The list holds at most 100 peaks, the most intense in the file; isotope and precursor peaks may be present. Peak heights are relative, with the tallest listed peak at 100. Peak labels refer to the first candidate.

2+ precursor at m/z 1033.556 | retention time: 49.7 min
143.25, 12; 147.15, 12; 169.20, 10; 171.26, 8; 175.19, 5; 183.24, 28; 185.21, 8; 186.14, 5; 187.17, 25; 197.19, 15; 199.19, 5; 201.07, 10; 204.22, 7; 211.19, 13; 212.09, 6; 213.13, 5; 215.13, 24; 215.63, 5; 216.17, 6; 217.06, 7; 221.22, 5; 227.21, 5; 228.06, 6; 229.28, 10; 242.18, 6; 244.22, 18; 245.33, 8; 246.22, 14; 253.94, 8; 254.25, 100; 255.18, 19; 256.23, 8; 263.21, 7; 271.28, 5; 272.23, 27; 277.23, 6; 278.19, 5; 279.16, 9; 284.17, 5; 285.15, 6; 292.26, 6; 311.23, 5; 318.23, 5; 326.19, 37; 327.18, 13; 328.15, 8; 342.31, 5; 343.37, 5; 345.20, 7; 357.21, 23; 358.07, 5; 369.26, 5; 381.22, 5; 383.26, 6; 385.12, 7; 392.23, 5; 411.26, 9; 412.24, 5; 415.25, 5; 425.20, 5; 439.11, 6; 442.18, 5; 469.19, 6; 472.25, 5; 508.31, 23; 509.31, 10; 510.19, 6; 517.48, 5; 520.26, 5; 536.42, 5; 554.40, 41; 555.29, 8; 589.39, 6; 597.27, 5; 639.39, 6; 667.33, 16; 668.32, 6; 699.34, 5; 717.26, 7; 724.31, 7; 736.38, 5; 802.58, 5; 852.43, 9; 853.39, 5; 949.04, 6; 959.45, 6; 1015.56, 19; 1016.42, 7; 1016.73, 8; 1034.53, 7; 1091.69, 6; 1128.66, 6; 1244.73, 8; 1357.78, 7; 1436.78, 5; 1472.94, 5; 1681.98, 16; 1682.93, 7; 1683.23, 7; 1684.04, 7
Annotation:
- 147.15: y1 +K
- 246.22: y2 +V
- 345.20: y3 +V
- 508.31: y4 +Y
- 724.31: y6 +SE
- 852.43: y7 +Q
- 1015.56: y8 +Y
- 1128.66: y9 +I
- 736.38: y12++ +DLD
- 1681.98: y14 +PL
- 215.13: b2 +IT
- 272.23: b3 +G
- 229.28: y2-NH3
- 197.19: b2-H2O
- 254.25: b3-H2O
- 187.17: a2
- 244.22: a3
- 357.21: a4
- 509.31: y4 13C
- 853.39: y7 13C
- 1016.42: y8 13C
- 1682.93: y14 13C
Ranked matches:
1) ITGIPLDLDIYQSEYVVK [99%]
Modified residues: none
Elemental formula: C96H152N20O30
Intensity explained: 39%
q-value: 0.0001
Protein: Proliferation-associated protein 2G4 (412221, A0A7M7GNW2)

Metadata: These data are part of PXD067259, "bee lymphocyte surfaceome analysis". Sample: Apis mellifera. The proteins were cleaved with trypsin. Precursors were fragmented using HCD; instrument: Orbitrap Exploris 240. Fragment masses are of low resolution, good to about 0.5 m/z.